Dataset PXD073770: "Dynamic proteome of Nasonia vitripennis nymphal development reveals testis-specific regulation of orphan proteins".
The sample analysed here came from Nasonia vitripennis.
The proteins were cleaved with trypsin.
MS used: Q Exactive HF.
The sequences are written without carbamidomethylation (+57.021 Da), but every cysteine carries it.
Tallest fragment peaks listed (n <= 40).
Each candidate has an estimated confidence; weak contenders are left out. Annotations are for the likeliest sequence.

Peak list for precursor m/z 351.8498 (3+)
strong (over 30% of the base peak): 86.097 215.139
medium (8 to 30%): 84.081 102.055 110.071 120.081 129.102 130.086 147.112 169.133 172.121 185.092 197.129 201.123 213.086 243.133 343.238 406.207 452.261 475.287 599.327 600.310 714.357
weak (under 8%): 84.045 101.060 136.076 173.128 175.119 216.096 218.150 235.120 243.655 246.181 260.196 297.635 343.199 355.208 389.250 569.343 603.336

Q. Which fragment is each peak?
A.
147.11: y1
218.15: y2
355.21: y3
452.26: y4
599.33: y5
714.36: y6
406.21: y7++
243.13: b2
129.10: y1-H2O
130.09: y1-NH3
201.12: y2-NH3
215.14: a2
185.09: internal-PD-CO
213.09: internal-PD
235.12: internal-PH
84.05: Imm-E-H2O
84.08: Imm-K-NH3
86.10: Imm-L/I
102.06: Imm-E
110.07: Imm-H
120.08: Imm-F

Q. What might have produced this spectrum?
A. LEPDFPHAK (near certain, 99%)

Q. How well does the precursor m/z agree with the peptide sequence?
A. Computed m/z 351.8503, giving -1.4 ppm error.

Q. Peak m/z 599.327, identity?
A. Identity of m/z 599.327: y5 - the last 5 residues (FPHAK), charge 1+.

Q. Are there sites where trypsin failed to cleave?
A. It has none.